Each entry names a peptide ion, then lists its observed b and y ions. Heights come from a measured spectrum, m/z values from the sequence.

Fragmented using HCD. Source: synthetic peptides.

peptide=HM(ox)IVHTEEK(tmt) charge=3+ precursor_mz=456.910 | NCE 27
  285.102	16 [b(2)]
  317.660	82 [b(5)²⁺]
  368.184	32 [b(6)²⁺]
  376.276	52 [y(1)]
  398.186	10 [b(3)]
  432.705	25 [b(7)²⁺]
  436.737	40 [y(5)²⁺]
  486.272	12 [y(6)²⁺]
  497.254	46 [b(4)]
  505.318	100 [y(2)]
  542.814	33 [y(7)²⁺]
  616.331	67 [y(8)²⁺]
  634.361	86 [y(3)]
  735.409	62 [y(4)]
  872.468	9 [y(5)]

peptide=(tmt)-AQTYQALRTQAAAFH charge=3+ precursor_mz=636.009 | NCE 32
  156.077	100 [y(1)]
  301.207	3 [b(1)]
  303.145	18 [y(2)]
  374.182	4 [y(3)]
  429.266	3 [b(2)]
  445.219	2 [y(4)]
  516.257	1 [y(5)]
  530.314	4 [b(3)]
  581.333	2 [b(8)²⁺]
  693.377	3 [b(4)]
  695.886	7 [b(10)²⁺]
  731.404	14 [b(11)²⁺]
  745.363	1 [y(7)]
  766.923	42 [b(12)²⁺]
  802.441	79 [b(13)²⁺]
  821.435	2 [b(5)]
  875.976	41 [b(14)²⁺]
  892.473	2 [b(6)]
  1005.557	1 [b(7)]

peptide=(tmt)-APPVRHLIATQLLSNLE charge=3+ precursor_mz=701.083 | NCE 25
  148.060	8 [y(1)]
  261.145	36 [y(2)]
  301.207	4 [b(1)]
  375.187	7 [y(3)]
  375.745	2 [b(5)²⁺]
  462.219	13 [y(4)]
  500.816	6 [b(7)²⁺]
  557.358	16 [b(8)²⁺]
  575.304	5 [y(5)]
  592.877	11 [b(9)²⁺]
  643.401	13 [b(10)²⁺]
  688.388	2 [y(6)]
  707.430	54 [b(11)²⁺]
  750.482	4 [b(5)]
  763.972	98 [b(12)²⁺]
  820.514	100 [b(13)²⁺]
  864.030	34 [b(14)²⁺]
  921.052	64 [b(15)²⁺]
  977.594	7 [b(16)²⁺]

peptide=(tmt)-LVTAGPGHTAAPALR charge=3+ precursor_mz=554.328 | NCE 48
  175.119	79 [y(1)]
  228.650	2 [y(4)²⁺]
  288.203	7 [y(2)]
  343.254	100 [b(1)]
  359.240	4 [y(3)]
  442.323	69 [b(2)]
  456.293	33 [y(4)]
  481.785	6 [b(8)²⁺]
  527.330	19 [y(5)]
  532.309	4 [b(9)²⁺]
  543.370	61 [b(3)]
  567.827	1 [b(10)²⁺]
  598.367	36 [y(6)]
  603.346	1 [b(11)²⁺]
  614.407	36 [b(4)]
  671.429	67 [b(5)]
  699.415	35 [y(7)]
  768.482	3 [b(6)]
  825.503	21 [b(7)]
  836.474	4 [y(8)]
  893.495	5 [y(9)]
  990.548	1 [y(10)]
  1047.569	1 [y(11)]

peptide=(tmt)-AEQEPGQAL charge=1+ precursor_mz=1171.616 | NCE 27
  301.207	4 [b(1)]
  430.250	11 [b(2)]
  485.272	16 [y(5)]
  558.308	14 [b(3)]
  614.314	2 [y(6)]
  687.351	100 [b(4)]
  742.373	2 [y(7)]
  784.404	4 [b(5)]
  841.425	6 [b(6)]
  871.416	1 [y(8)]
  969.484	27 [b(7)]
  1040.521	25 [b(8)]

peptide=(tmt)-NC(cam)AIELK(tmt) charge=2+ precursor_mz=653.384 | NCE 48
  344.213	83 [b(1)]
  376.276	71 [y(1)]
  489.360	41 [y(2)]
  504.244	100 [b(2)]
  575.281	96 [b(3)]
  618.402	23 [y(3)]
  688.365	34 [b(4)]
  731.486	8 [y(4)]
  802.524	5 [y(5)]
  817.408	26 [b(5)]
  930.492	2 [b(6)]
  962.554	2 [y(6)]